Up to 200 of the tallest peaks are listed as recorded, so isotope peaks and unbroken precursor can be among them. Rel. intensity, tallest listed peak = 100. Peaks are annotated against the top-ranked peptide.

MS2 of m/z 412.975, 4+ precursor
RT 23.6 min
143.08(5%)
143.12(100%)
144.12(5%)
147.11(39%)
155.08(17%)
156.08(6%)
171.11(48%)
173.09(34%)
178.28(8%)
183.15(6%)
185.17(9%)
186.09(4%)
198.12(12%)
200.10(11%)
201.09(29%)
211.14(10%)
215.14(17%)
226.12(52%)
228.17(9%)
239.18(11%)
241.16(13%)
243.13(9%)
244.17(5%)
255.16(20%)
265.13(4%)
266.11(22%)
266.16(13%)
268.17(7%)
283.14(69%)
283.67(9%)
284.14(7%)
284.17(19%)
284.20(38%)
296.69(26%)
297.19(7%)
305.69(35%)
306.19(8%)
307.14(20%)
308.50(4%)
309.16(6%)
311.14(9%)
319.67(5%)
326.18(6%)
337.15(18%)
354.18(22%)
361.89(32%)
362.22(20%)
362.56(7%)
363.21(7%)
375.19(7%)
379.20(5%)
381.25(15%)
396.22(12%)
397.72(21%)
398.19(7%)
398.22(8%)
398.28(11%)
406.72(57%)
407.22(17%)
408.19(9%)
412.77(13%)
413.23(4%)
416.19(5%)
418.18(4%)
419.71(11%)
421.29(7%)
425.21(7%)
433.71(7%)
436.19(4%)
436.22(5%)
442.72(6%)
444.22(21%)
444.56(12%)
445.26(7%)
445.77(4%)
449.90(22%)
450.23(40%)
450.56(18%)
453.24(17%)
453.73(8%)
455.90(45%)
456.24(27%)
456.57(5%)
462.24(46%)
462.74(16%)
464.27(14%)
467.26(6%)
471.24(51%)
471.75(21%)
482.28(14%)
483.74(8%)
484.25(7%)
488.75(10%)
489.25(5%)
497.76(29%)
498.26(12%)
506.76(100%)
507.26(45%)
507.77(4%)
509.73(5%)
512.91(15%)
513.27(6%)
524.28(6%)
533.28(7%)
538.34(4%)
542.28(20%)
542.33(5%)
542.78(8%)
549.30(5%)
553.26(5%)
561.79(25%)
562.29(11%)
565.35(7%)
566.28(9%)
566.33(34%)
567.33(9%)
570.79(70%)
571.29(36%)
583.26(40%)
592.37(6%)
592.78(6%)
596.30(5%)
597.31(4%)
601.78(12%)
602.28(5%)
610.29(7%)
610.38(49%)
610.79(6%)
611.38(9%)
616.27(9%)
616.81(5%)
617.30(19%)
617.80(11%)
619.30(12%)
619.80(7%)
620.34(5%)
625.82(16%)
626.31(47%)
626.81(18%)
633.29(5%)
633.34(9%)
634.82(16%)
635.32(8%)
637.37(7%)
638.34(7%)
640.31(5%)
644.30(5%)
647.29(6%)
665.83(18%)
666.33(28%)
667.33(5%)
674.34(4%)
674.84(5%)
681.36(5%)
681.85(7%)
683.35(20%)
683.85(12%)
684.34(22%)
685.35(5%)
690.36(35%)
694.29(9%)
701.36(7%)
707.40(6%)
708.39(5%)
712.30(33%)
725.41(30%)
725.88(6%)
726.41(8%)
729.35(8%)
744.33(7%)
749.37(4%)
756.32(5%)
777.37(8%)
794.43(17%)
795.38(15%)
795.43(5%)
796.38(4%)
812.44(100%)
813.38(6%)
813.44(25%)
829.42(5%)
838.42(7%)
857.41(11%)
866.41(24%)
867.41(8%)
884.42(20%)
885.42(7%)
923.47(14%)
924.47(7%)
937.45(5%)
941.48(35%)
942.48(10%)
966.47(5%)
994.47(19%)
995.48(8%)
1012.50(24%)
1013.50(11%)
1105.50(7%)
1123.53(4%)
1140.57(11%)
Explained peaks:
143.08	AA internal
143.12	a2
144.12	a2 13C
147.11	y1
171.11	b2
173.09	AE-28 internal
183.15	IP-28 internal
186.09	QG internal
198.12	PQ-28 internal
200.10	GAA internal
201.09	AE internal
211.14	IP internal
226.12	PQ internal
266.16	y2-18
283.14	PQG internal
284.14	PQG internal 13C
284.17	y2
284.20	b3
305.69	y5(2+)
306.19	y5(2+) 13C
354.18	PQGA internal
363.21	y6(2+)
381.25	b4
396.22	IPQG internal
397.72	y7-18(2+)
398.22	y7-18(2+) 13C
406.72	y7(2+)
407.22	y7(2+) 13C
416.19	SDGR internal
425.21	PQGAA internal
455.90	y13(3+)
456.24	y13(3+) 13C
456.57	y13(3+) 13C2
462.24	y8-18(2+)
462.74	y8-18(2+) 13C
464.27	GRIH internal
471.24	y8(2+)
471.75	y8(2+) 13C
497.76	y9-18(2+)
498.26	y9-18(2+) 13C
506.76	y9(2+)
507.26	y9(2+) 13C
507.77	y9(2+) 13C2
533.28	y10-18(2+)
538.34	a6
542.28	y10(2+)
542.78	y10(2+) 13C
549.30	b6-17
561.79	y11-18(2+)
562.29	y11-18(2+) 13C
566.33	b6
567.33	b6 13C
570.79	y11(2+)
571.29	y11(2+) 13C
610.38	y5
611.38	y5 13C
620.34	b7-17
625.82	y12-18(2+)
626.31	y12-17(2+)
626.81	y12-17(2+) 13C
634.82	y12(2+)
635.32	y12(2+) 13C
637.37	b7
707.40	y6-18
725.41	y6
726.41	y6 13C
794.43	y7-18
795.43	y7-18 13C
812.44	y7
813.44	y7 13C
923.47	y8-18
924.47	y8-18 13C
941.48	y8
942.48	y8 13C
1140.57	y11
Suggested sequence: AVIPQGAAESDGRIHK (confidence 0.99)
Molecular formula: C70H117N23O23; Matched intensity: 58%; Cleavages seen: 12 of 15; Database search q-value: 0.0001; From protein: Tyrosine-protein phosphatase non-receptor type 13 (PTPN13, Q12923); Protein's organism: Homo sapiens; Precursor neutral mass: 1647.871 Da

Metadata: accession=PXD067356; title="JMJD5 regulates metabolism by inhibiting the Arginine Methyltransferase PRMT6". The study covers Homo sapiens and Mus musculus. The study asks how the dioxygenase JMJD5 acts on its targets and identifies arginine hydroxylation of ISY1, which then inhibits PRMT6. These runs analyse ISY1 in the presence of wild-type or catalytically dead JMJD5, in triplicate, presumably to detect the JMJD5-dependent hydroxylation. The sample: genotype: JMJD5 wild type. Protein cleavage by trypsin. Acquisition details: instrument Orbitrap Fusion Lumos, fragmentation HCD.